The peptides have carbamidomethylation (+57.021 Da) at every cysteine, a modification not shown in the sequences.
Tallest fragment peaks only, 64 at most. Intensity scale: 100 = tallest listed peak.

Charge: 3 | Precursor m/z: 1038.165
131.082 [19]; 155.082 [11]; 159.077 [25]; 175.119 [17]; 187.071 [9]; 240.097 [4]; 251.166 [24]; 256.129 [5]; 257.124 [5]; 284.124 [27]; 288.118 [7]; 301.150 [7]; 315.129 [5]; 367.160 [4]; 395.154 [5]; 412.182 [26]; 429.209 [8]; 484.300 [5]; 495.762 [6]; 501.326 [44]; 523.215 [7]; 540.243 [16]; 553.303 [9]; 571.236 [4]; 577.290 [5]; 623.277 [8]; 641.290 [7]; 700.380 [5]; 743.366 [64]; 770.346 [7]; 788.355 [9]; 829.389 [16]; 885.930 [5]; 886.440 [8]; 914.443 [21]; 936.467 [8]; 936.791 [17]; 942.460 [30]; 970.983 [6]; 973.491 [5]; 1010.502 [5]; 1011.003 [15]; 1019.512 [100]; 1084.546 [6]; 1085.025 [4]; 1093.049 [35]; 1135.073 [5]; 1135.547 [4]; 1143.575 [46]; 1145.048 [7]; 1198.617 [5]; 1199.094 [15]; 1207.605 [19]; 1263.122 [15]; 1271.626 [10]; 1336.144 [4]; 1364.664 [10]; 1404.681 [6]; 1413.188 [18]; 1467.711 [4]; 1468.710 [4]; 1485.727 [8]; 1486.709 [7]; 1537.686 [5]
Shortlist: {"SAEPGEQQTFPLGLGDGQFYSWTDGLRR": 0.99}
Modified residues: none
Calculated monoisotopic mass: 3111.4686 Da
Cleavages seen: 18 of 27
Observed mass: 3111.473 Da
Peak annotations: 175.119 y1, 501.326 y4, 251.166 y4^2, 495.762 y8^2, 577.290 y9^2, 1485.727 y12, 743.366 y12^2, 829.389 y14^2, 885.930 y15^2, 914.443 y16^2, 970.983 y17^2, 1019.512 y18^2, 1093.049 y19^2, 1143.575 y20^2, 1207.605 y21^2, 1271.626 y22^2, 1336.144 y23^2, 1364.664 y24^2, 1413.188 y25^2, 942.460 y25^3, 159.077 b2, 288.118 b3, 571.236 b6, 484.300 y4-NH3, 700.380 y6-NH3, 973.491 y8-NH3, 1467.711 y12-H2O, 1468.710 y12-NH3, 1010.502 y18-H2O^2, 1011.003 y18-NH3^2, 1199.094 y21-NH3^2, 1263.122 y22-NH3^2, 1404.681 y25-NH3^2, 367.160 b4-H2O, 131.082 a2, 155.082 int. PG, 187.071 int. GE, 257.124 int. QQ, 284.124 int. EPG, 315.129 int. GEQ, 412.182 int. PGEQ, 540.243 int. PGEQQ, 641.290 int. PGEQQT

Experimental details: Sample conditions: run type: standard. The data were collected using HCD fragmentation. Material: synthetic peptides.